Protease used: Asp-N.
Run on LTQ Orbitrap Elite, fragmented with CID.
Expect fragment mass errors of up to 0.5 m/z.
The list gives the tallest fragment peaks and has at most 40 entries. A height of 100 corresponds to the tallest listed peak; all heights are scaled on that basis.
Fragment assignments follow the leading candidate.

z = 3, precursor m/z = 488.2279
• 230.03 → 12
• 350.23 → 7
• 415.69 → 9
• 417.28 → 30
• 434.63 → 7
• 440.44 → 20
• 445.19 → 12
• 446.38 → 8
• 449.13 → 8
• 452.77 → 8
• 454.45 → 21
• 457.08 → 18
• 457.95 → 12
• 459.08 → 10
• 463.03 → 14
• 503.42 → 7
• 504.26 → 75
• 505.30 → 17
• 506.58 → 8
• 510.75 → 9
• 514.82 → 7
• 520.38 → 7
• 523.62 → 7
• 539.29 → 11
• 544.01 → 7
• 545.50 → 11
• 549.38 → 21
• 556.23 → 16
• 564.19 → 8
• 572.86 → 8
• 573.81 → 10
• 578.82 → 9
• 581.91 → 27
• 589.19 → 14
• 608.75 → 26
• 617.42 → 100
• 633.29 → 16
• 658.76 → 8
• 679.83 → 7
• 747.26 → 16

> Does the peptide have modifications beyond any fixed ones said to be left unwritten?
Yes, it bears carbamidomethylation on C6.

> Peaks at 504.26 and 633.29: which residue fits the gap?
Spacing 129.03 -> glutamate (E), residue mass 129.04.

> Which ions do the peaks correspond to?
230.03 b2; 415.69 b7++; 417.28 y3; 445.19 y7-H2O++; 454.45 y7++; 457.08 b4; 504.26 y4; 505.30 y4 iso1; 514.82 b9-H2O++; 523.62 b9++; 556.23 b5; 572.86 y9-H2O++; 581.91 y9++; 617.42 y10++; 633.29 y5; 658.76 b11++; 747.26 y6

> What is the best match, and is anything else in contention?
DNARVC[Carbamidomethyl]NESLRE
Certainty: 99%

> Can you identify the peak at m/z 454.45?
m/z 454.45 is y7++: the last 7 residues (CNESLRE), charge 2+.

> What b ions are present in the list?
b2, b4, b5, b7, b9 and b11.